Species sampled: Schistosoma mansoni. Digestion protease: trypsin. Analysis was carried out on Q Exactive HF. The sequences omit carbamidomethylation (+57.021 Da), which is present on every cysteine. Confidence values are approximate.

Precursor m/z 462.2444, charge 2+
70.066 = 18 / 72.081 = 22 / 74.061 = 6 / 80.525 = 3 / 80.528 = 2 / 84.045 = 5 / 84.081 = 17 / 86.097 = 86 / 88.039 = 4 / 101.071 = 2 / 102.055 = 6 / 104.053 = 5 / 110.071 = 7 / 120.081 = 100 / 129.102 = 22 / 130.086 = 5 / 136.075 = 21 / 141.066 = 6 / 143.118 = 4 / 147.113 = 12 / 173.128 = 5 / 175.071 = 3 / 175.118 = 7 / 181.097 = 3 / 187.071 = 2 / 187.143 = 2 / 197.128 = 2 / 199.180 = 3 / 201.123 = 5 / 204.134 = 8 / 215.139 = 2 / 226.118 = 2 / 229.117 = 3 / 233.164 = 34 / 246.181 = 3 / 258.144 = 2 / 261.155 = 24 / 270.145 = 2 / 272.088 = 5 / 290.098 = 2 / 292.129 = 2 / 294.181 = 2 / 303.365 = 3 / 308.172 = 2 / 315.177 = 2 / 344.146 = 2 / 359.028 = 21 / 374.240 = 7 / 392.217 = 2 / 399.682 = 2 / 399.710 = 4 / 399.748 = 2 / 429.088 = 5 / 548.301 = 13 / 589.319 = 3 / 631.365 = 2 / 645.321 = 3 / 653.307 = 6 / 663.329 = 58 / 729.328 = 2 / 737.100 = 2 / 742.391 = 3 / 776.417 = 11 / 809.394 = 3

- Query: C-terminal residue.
  K, that is, lysine.

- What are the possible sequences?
  FLDSSIGGK, 0.99

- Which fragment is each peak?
  imm F (120.081), imm L/I (86.097), b6+ (663.329), a2+ (233.164), b2+ (261.155), y1-H2O+ (129.102), imm K-NH3 (84.081), y6+ (548.301), y1+ (147.113), y8+ (776.417), y2+ (204.134), y4+ (374.240), int SI-CO (173.128), y1-NH3+ (130.086), int SI (201.123), int DSS-H2O (272.088), imm D (88.039), int LD (229.117), b6-H2O+ (645.321), int SS (175.071), int DSS (290.098), int SIG (258.144)